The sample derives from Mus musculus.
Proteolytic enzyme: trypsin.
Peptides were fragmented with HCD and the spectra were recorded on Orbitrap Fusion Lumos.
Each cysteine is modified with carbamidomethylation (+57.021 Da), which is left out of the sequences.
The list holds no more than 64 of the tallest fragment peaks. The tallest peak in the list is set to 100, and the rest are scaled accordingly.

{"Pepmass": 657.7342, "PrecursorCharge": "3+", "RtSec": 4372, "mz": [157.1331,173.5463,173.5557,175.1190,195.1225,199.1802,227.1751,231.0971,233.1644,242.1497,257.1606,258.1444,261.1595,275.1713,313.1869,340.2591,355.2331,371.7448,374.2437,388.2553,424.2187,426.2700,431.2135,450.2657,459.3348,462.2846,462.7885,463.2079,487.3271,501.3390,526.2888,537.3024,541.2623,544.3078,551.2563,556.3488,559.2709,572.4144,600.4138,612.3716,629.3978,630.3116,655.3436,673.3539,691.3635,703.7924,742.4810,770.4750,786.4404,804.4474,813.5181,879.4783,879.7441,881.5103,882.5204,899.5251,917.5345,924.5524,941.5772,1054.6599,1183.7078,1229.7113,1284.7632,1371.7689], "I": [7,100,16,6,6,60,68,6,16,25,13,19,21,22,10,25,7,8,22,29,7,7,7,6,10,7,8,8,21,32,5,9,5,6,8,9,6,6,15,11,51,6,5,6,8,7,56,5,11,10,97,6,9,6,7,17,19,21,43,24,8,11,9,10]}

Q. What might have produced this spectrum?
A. LLLFLSTELQALQILQK (confidence 0.99)

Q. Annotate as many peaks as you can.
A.
m/z 199.1802: a2
m/z 227.1751: b2
m/z 231.0971: int(TE)
m/z 233.1644: int(LF-CO)
m/z 242.1497: int(LQ)
m/z 257.1606: y2-H2O
m/z 258.1444: y2-NH3
m/z 261.1595: int(LF)
m/z 275.1713: y2
m/z 313.1869: int(LQA)
m/z 340.2591: b3
m/z 355.2331: int(LQI)
m/z 371.7448: y6(2+)
m/z 374.2437: int(LLF)
m/z 388.2553: y3
m/z 426.2700: int(LQAL)
m/z 431.2135: int(LSTE)
m/z 459.3348: a4
m/z 487.3271: b4
m/z 501.3390: y4
m/z 572.4144: a5
m/z 600.4138: b5
m/z 612.3716: y5-NH3
m/z 629.3978: y5
m/z 742.4810: y6
m/z 770.4750: b7-H2O
m/z 813.5181: y7
m/z 899.5251: b8-H2O
m/z 917.5345: b8
m/z 924.5524: y8-NH3
m/z 941.5772: y8
m/z 1054.6599: y9
m/z 1183.7078: y10
m/z 1229.7113: b11

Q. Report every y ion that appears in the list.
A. y2, y3, y4, y5, y6, y7, y8, y9 and y10.